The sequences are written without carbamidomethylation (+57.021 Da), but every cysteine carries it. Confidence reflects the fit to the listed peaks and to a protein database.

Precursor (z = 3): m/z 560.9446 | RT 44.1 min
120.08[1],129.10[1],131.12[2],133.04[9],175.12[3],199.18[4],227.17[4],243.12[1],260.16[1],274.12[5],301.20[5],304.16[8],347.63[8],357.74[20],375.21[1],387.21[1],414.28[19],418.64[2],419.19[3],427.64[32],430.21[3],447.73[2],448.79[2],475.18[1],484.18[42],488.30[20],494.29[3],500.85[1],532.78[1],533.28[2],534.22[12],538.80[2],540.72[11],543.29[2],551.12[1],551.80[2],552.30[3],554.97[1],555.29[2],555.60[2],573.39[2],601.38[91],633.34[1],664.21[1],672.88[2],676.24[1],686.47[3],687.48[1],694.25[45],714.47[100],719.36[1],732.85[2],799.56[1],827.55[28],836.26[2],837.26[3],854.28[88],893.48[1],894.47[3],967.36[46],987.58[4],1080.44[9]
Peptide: RAFLIILCCDDER
ID confidence: firm, 99%
Mods: only the fixed ones
Molecular formula: C71H117N21O22S2
Monoisotopic mass: 1679.8123 Da
Explained intensity: 93%
Cleavages seen: 10 of 12
Order taken from the database: R1-F3
Peaks accounted for:
714.47: b6
601.38: b5
854.28: y6
967.36: y7
694.25: y5
484.18: y7++
427.64: y6++
827.55: b7
357.74: b6++
488.30: b4
414.28: b7++
534.22: y4
540.72: y8++
133.04: immonium C(cam)
1080.44: y8
347.63: y5++
304.16: y2
301.20: b5++
274.12: internal LC
987.58: b8
227.17: internal LI
199.18: internal LI-CO
494.29: b8++
175.12: y1
686.47: a6
419.19: y3
418.64: y6-H2O++
573.39: a5
836.26: y6-H2O
551.12: internal CCDD
120.08: immonium F
387.21: internal ILC
676.24: y5-H2O
375.21: b3
475.18: y7-H2O++

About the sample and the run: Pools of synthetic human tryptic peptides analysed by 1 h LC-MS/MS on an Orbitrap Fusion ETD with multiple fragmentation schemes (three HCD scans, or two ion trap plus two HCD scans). Conditions of this sample: run type: standard. The experiment used HCD for fragmentation. Sample: chemically synthesised peptides.